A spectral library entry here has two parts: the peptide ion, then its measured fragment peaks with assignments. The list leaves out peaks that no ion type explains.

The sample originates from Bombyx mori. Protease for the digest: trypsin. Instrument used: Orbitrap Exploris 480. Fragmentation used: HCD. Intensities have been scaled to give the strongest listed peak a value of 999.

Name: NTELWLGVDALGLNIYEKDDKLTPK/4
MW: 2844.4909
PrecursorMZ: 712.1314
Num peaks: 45
198.088 154 b2-H2O
199.072 137 b2-NH3
199.108 186 internal-TP
200.141 160 internal-LN-CO
215.140 107 internal-LT
216.099 746 b2
226.156 157 y2-H2O
228.135 155 internal-LN
244.166 999 y2
272.125 263 internal-GVD
272.177 374 internal-LW-CO
285.157 235 internal-GLN
300.172 293 internal-LW
327.131 146 b3-H2O
343.161 177 internal-GVDA
345.142 255 b3
345.215 225 y3
357.181 186 internal-DALG
385.211 124 internal-LGVD
398.242 117 internal-LGLN
440.215 104 b4-H2O
458.225 255 b4
586.398 141 y5
626.291 98 b5-H2O
644.303 196 b5
701.421 108 y6
732.393 180 y12++
739.376 103 b6-H2O
757.391 129 b6
788.937 141 y13++
796.403 139 b7-H2O
797.390 228 b7-NH3
808.938 114 y14-NH3++
814.414 156 b7
816.451 126 y7
817.446 854 y14++
873.992 276 y15++
909.508 269 y16++
944.542 143 y8
967.020 374 y17++
1045.071 341 y19++
1073.587 183 y9
1101.610 137 y20++
1236.652 366 y10
1463.780 146 y12
Est. probability: 0.99